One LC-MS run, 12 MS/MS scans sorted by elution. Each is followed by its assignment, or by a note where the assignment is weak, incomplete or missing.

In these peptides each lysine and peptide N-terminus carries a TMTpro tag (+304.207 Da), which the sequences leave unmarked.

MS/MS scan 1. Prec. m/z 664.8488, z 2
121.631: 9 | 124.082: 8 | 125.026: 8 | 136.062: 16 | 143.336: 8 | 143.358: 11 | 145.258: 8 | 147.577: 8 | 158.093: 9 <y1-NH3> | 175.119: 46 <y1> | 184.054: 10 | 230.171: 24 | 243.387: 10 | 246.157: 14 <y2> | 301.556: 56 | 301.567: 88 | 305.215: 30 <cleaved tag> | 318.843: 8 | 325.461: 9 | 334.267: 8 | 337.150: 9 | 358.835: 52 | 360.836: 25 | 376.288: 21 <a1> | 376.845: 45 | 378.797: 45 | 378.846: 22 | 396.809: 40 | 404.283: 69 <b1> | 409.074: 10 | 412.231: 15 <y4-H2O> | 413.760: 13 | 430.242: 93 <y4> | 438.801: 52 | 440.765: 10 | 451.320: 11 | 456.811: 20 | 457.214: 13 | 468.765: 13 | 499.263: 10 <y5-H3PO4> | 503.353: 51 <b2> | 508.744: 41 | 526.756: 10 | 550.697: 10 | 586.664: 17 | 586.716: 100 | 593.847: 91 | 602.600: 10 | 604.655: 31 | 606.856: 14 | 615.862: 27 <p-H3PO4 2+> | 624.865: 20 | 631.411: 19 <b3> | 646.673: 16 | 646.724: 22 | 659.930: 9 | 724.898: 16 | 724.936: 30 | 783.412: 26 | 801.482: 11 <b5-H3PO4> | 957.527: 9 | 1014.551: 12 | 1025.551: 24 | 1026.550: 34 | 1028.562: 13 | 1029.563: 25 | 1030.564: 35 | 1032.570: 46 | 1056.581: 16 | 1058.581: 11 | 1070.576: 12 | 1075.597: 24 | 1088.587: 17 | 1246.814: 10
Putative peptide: VVQTS(ph)PSAR 0.95

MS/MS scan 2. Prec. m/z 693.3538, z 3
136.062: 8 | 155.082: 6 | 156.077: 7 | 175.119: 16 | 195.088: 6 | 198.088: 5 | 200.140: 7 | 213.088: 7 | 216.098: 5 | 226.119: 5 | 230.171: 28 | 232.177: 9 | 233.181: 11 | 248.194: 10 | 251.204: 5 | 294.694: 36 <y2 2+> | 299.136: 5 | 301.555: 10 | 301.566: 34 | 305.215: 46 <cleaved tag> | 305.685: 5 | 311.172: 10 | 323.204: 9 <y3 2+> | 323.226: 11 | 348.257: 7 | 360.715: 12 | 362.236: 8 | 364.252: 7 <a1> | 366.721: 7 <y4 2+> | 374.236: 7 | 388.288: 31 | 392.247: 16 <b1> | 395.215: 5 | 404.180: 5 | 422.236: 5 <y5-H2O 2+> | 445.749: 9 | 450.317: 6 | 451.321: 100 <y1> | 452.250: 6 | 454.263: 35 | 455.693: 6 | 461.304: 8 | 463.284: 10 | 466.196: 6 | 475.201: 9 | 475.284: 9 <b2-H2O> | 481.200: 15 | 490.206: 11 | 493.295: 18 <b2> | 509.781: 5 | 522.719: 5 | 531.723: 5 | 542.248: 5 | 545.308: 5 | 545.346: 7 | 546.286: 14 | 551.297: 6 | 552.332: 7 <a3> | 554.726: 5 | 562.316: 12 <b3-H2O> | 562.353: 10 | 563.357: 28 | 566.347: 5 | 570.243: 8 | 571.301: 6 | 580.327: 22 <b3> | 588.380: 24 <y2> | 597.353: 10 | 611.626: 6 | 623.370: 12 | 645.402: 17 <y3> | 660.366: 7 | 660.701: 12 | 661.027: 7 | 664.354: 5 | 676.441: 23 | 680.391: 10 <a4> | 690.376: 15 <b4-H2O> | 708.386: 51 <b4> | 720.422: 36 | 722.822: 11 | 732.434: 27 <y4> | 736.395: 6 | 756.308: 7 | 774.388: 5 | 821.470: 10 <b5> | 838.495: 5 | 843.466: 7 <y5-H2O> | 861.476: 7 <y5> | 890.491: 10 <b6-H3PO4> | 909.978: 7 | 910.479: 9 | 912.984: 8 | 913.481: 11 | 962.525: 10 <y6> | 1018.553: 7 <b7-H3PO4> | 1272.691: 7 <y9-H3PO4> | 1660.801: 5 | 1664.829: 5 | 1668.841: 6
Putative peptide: STSQLS(ph)QTESGHK 0.99

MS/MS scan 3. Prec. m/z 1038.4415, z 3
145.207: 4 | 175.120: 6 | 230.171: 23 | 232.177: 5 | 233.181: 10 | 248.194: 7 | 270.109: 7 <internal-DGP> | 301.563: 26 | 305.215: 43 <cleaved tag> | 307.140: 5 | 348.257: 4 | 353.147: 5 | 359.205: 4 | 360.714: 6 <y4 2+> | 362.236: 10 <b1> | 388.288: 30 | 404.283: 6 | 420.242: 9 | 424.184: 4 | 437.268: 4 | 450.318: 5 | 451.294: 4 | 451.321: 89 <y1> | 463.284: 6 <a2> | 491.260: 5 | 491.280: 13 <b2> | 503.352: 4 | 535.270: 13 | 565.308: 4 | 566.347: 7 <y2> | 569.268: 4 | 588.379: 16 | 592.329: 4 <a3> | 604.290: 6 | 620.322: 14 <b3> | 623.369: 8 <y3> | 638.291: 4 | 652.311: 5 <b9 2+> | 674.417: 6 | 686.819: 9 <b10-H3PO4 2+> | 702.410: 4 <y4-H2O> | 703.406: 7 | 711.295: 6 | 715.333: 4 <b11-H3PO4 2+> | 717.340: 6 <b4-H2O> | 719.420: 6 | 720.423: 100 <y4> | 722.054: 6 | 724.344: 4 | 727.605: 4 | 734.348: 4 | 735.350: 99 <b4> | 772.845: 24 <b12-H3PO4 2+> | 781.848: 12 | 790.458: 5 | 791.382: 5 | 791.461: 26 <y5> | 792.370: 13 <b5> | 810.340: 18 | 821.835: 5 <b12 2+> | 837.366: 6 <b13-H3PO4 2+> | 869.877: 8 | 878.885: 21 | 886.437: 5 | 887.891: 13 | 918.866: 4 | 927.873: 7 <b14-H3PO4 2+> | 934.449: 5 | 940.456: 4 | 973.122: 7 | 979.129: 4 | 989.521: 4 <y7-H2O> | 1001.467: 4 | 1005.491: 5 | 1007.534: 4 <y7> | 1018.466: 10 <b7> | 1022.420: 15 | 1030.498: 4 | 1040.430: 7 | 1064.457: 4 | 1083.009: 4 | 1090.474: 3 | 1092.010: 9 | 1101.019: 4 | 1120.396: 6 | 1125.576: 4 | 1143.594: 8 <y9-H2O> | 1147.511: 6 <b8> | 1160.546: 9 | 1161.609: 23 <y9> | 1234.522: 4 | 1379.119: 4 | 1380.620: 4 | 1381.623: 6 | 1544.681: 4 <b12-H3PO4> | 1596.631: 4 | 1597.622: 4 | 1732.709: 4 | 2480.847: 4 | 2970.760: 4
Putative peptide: GEEDGPEERS(ph)GDET(ph)PGSEAPGDK 0.99

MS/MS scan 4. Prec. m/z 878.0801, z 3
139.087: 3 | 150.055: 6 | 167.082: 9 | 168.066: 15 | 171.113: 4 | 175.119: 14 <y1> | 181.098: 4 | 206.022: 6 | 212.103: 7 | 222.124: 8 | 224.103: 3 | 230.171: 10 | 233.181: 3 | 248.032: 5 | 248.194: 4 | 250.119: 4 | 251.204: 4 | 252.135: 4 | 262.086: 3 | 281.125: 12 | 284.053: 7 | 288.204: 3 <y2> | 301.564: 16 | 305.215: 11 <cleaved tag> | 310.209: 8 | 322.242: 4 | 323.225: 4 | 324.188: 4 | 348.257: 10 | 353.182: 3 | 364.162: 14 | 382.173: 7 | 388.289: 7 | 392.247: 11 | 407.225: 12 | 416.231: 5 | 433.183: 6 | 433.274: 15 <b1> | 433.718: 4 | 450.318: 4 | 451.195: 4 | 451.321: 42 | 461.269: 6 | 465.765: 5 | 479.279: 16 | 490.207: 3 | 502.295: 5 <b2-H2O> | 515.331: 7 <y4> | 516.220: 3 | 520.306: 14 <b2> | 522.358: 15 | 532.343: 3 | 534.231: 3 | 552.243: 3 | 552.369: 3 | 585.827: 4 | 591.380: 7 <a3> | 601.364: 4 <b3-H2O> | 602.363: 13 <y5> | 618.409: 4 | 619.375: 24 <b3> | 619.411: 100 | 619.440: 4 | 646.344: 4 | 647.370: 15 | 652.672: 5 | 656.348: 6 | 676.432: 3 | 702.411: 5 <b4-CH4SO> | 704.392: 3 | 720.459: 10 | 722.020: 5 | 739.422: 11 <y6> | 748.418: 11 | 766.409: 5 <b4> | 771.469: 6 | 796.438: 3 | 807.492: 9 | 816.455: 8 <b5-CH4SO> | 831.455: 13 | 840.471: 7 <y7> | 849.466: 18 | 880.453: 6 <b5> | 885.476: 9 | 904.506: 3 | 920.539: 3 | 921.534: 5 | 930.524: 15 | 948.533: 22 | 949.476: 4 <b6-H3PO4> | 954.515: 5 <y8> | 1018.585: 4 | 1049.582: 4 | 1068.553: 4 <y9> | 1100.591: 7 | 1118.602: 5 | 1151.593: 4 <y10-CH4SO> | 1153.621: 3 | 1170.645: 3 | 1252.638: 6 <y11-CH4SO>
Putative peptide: QSVM(ox)NS(ph)PTATM(ox)NNTHSNILR 0.85; QSVM(ox)NSPTAT(ph)M(ox)NNTHSNILR 0.05; QSVM(ox)NSPT(ph)ATM(ox)NNTHSNILR 0.05

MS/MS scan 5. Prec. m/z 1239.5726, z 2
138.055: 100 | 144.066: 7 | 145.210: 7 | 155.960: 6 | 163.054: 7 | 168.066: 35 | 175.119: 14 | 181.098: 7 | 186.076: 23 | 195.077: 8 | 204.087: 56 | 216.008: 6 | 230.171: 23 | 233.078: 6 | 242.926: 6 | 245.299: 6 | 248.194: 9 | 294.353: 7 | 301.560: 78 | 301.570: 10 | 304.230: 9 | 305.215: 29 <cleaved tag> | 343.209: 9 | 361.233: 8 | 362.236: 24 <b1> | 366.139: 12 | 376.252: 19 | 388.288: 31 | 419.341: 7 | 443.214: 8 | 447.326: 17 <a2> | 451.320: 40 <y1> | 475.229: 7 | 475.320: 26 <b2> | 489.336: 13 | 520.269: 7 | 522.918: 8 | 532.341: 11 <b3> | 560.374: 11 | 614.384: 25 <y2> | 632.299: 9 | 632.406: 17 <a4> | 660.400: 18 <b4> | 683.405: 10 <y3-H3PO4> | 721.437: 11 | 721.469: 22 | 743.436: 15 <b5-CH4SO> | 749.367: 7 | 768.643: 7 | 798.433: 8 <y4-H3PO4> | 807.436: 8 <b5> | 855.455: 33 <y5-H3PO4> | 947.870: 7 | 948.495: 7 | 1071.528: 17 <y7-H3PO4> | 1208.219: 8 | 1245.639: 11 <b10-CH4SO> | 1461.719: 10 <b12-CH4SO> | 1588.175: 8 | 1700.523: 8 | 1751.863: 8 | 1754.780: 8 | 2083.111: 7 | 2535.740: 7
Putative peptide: GLGQM(ox)TTNADTDGDS(ph)YK 0.99

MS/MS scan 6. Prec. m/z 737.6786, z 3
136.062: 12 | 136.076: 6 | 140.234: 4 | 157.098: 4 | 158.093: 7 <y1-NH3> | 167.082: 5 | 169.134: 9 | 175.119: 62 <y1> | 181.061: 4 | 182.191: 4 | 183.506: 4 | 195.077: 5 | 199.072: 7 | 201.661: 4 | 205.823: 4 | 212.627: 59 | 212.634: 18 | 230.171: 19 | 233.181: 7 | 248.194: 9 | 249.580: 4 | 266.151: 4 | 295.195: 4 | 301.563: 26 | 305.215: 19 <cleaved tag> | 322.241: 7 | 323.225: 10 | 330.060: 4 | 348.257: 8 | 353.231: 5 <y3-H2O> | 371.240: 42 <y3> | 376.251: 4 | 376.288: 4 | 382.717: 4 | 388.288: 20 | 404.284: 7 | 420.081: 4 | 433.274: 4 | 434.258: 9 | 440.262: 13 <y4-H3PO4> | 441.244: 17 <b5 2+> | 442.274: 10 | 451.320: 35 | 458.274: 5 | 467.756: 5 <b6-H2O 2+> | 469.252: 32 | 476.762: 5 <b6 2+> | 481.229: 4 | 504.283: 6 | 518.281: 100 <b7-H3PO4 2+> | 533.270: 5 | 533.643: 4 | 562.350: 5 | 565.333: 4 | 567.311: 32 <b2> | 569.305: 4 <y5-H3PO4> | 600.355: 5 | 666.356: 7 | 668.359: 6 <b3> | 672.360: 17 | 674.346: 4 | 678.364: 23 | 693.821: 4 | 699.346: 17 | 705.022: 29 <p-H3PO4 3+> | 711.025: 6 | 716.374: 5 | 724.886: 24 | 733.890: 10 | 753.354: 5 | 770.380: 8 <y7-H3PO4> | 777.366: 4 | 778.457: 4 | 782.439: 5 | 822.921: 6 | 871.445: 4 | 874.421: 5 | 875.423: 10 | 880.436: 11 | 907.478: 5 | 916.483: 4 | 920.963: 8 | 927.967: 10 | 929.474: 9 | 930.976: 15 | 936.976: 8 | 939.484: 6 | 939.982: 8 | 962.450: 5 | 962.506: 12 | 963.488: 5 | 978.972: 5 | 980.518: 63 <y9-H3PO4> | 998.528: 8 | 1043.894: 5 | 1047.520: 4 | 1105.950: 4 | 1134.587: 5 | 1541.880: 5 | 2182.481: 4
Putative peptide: FDTGRAT(ph)PLNSES(ph)PVR 0.90; FDTGRAT(ph)PLNS(ph)ESPVR 0.10

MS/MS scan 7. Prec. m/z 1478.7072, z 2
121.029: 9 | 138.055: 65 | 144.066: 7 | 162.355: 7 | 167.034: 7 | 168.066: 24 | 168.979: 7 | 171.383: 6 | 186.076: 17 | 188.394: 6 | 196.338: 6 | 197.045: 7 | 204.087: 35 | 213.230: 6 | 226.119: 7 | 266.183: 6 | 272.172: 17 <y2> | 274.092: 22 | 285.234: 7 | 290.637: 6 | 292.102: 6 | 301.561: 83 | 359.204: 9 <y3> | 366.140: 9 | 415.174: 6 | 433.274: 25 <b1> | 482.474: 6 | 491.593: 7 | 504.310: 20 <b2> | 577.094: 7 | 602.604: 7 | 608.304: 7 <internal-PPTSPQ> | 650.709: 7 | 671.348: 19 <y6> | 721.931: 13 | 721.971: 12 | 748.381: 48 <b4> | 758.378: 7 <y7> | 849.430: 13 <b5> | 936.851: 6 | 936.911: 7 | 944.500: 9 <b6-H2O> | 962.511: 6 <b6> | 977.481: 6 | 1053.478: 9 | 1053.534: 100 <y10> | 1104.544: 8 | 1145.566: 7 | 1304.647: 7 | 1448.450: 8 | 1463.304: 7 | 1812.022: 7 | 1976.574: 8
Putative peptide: QAEDTISNASSQLSS(ph)PPTSPQSSPR 0.55; QAEDTIS(ph)NASSQLSSPPTSPQSSPR 0.10; QAEDTISNASS(ph)QLSSPPTSPQSSPR 0.10; QAEDTISNAS(ph)SQLSSPPTSPQSSPR 0.05; none of these 0.20

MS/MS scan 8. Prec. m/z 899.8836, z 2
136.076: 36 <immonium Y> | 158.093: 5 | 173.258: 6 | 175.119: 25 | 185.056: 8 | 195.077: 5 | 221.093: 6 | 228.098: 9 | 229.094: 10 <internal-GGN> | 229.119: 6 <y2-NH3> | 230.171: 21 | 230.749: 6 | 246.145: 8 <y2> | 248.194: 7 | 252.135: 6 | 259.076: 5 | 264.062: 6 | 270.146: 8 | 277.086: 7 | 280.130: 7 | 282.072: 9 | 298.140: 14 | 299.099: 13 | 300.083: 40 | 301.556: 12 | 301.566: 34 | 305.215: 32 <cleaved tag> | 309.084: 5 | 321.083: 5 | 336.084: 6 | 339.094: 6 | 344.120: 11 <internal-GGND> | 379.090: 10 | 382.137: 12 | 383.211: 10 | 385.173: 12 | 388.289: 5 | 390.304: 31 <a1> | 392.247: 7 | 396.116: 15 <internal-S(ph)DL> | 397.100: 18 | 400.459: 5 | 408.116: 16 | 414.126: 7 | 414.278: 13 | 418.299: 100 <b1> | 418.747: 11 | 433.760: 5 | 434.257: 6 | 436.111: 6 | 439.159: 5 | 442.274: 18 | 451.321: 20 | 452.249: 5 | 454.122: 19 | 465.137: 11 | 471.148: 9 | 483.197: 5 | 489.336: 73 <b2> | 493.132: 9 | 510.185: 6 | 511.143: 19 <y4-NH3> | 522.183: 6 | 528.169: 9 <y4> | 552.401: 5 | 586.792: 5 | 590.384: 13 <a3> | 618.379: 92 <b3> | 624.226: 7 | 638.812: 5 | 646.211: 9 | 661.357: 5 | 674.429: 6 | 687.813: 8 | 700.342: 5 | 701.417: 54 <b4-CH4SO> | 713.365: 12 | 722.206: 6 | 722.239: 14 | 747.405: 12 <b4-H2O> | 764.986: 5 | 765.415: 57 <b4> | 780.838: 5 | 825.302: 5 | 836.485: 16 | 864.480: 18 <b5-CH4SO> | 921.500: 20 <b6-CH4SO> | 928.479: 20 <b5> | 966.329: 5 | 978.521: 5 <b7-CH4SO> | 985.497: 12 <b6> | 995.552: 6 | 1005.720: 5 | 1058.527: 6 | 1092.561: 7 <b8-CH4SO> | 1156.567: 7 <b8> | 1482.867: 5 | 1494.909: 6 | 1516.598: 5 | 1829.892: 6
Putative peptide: LAEM(ox)YGGNDS(ph)DLN 0.99

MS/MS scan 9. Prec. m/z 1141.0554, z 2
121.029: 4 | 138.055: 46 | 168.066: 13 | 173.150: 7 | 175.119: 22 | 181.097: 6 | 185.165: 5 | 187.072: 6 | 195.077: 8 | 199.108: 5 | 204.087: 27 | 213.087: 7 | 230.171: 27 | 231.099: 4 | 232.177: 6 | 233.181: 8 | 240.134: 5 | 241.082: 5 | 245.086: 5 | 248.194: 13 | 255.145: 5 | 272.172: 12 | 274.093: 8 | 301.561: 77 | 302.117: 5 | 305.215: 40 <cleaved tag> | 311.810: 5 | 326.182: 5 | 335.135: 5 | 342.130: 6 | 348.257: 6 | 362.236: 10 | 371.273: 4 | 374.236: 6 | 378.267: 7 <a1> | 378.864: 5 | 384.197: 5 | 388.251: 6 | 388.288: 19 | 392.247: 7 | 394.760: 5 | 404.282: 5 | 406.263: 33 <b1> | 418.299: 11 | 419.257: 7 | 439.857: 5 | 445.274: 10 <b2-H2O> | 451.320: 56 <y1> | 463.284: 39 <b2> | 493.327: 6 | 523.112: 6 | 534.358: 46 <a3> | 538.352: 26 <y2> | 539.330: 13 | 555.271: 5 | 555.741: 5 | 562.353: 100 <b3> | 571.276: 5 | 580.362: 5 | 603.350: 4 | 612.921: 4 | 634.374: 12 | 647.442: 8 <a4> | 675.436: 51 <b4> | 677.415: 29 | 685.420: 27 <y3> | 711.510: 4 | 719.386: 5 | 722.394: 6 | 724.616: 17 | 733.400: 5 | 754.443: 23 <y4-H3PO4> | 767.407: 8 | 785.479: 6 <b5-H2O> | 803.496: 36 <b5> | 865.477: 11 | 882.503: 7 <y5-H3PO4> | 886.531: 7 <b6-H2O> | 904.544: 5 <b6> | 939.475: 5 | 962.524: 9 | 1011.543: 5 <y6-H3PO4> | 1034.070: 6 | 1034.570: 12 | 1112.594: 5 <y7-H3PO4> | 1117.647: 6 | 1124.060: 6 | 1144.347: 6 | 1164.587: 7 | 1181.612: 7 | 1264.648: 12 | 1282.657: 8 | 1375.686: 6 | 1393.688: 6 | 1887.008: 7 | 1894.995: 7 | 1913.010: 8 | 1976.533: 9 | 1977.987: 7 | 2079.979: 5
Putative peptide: TGVIQTS(ph)TEQS(ph)FSK 0.95

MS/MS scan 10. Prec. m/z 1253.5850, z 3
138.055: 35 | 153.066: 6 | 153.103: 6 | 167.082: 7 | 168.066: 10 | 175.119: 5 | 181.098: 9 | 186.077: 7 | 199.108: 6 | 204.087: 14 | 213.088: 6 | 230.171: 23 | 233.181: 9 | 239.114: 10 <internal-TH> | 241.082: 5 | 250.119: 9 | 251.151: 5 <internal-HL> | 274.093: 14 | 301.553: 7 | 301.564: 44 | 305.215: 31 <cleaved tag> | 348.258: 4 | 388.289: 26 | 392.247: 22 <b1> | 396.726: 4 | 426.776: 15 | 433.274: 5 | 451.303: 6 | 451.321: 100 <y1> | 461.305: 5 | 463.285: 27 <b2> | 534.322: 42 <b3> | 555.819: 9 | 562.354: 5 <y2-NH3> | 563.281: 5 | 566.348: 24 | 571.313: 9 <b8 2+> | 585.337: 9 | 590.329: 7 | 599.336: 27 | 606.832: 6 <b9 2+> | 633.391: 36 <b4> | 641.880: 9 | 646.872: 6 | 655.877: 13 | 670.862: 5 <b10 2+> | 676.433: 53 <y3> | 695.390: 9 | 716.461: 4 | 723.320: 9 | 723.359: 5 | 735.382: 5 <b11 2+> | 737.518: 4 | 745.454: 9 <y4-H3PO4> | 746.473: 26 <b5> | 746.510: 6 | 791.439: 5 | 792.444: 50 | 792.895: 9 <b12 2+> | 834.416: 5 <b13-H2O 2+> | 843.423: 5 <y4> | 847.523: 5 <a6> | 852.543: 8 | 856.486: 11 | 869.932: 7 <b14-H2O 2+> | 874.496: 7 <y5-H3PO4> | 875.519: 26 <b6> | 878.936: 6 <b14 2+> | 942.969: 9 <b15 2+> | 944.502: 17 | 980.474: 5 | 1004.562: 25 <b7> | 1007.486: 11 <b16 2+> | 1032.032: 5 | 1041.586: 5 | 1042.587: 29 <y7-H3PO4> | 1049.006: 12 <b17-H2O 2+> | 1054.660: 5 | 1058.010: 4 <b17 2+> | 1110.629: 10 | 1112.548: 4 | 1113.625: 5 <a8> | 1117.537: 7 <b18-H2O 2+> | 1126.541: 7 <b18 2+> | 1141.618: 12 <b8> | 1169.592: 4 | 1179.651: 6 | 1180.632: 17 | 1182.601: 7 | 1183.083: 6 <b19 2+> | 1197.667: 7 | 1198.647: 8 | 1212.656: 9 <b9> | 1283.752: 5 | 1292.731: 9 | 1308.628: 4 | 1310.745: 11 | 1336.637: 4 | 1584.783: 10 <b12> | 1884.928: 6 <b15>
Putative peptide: SAAVLEEHAQEDTAQETHLSS(ph)PAES(ph)PQK 0.70; SAAVLEEHAQEDTAQETHLS(ph)SPAES(ph)PQK 0.25

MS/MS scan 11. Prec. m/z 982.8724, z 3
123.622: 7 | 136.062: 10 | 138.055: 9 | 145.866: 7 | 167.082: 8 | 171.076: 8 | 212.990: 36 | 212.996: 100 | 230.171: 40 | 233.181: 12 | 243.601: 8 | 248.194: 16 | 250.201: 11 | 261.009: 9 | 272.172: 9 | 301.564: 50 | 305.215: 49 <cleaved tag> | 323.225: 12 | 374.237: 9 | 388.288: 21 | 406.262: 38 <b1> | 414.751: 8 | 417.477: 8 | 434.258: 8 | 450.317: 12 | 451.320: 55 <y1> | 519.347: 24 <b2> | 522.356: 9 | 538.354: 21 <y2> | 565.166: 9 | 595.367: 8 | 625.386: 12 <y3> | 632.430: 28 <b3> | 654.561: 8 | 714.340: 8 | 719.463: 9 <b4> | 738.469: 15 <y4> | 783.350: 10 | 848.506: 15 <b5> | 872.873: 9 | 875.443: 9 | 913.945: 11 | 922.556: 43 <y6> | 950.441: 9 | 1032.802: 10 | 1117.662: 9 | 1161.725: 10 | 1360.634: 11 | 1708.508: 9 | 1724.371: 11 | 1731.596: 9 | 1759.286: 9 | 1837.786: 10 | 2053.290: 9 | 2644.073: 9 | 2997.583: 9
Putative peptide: TLLSETSSQSSKS(ph)PSLSSK 0.30; TLLSET(ph)SSQSSKSPSLSSK 0.20; TLLSETS(ph)SQSSKSPSLSSK 0.20; TLLSETSS(ph)QSSKSPSLSSK 0.10; none of these 0.20

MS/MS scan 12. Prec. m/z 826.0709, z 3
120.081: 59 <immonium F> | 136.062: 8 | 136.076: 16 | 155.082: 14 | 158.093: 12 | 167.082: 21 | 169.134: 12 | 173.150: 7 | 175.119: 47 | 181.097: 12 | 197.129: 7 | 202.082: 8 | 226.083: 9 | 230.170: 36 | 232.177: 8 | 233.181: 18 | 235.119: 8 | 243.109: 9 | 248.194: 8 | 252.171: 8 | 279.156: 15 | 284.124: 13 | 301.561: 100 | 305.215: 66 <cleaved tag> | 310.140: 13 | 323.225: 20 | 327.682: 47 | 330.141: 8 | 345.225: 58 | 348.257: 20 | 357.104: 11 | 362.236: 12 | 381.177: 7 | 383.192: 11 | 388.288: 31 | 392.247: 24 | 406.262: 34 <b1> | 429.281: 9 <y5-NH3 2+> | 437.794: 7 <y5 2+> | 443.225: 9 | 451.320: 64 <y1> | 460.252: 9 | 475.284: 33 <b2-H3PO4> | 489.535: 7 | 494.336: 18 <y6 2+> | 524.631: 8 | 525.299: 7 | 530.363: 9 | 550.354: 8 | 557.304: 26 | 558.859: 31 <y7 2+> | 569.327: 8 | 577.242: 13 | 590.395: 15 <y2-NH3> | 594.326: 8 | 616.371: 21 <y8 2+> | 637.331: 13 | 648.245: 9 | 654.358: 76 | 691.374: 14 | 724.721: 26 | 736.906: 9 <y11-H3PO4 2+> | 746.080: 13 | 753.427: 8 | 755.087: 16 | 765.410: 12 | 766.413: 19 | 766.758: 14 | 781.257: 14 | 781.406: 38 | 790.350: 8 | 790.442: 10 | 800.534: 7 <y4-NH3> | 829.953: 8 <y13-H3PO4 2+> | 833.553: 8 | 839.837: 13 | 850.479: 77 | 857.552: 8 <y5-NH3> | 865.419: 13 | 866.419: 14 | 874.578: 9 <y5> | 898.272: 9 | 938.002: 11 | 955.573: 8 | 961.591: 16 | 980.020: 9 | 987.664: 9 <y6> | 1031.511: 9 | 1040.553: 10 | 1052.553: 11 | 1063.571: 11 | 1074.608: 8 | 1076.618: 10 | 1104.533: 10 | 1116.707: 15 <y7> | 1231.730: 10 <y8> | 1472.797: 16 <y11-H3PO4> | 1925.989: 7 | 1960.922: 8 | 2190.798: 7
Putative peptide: TS(ph)FSVGS(ph)DDELGPIRK 0.85; TSFS(ph)VGS(ph)DDELGPIRK 0.05; TS(ph)FS(ph)VGSDDELGPIRK 0.05

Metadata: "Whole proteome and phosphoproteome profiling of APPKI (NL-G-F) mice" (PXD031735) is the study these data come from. The sample is from Mus musculus. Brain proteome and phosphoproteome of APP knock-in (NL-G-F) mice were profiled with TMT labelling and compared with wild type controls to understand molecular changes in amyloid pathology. Recorded for this sample: material: brain. The digesting enzyme was trypsin. Fragmentation: HCD; instrument: Q Exactive HF.